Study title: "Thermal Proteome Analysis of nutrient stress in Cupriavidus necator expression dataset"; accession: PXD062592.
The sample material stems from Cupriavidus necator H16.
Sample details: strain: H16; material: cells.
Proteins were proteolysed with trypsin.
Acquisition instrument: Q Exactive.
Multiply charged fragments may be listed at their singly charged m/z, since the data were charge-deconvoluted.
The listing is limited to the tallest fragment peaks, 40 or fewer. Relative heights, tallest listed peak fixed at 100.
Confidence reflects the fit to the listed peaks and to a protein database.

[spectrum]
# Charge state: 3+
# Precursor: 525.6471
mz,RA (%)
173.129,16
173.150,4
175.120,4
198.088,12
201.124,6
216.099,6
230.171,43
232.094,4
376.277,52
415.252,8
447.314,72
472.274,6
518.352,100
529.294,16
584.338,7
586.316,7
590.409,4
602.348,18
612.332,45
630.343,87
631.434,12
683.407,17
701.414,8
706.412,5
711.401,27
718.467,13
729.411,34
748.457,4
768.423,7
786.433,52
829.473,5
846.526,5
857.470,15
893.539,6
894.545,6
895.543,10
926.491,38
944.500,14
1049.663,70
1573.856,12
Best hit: [TMT6plex]-GGAGGTVGASIAAK[TMT6plex]
Chance of being right: 99%
Modifications: a TMT 6/10/11-plex tag on the N-terminus and a TMT 6/10/11-plex tag on K14 | Elemental formula: C62[13C]8H121N17[15N]2O21 | Theoretical neutral mass: 1573.9194 Da | Precursor mass error: +0.1 ppm | Explained intensity: 82% | Bonds covered: 11 of 13 | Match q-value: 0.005 | Protein: Probable extra-cytoplasmic solute receptor (H16_A2980, Q0K7G5) | Protein positions: 82-95 | Residues the ladder does not order: G1-A3
Peak labels: {"173.129": "int. TV-CO", "198.088": "int. GGT-H2O", "201.124": "int. TV", "216.099": "int. GGT", "230.171": "intact tag", "376.277": "y1", "415.252": "b3", "447.314": "y2", "472.274": "b4", "518.352": "y3", "529.294": "b5", "602.348": "a6", "612.332": "b6-H2O", "630.343": "b6", "631.434": "y4", "701.414": "a7", "711.401": "b7-H2O", "718.467": "y5", "729.411": "b7", "768.423": "b8-H2O", "786.433": "b8", "829.473": "a9", "846.526": "y7", "857.470": "b9", "926.491": "b10-H2O", "944.500": "b10"}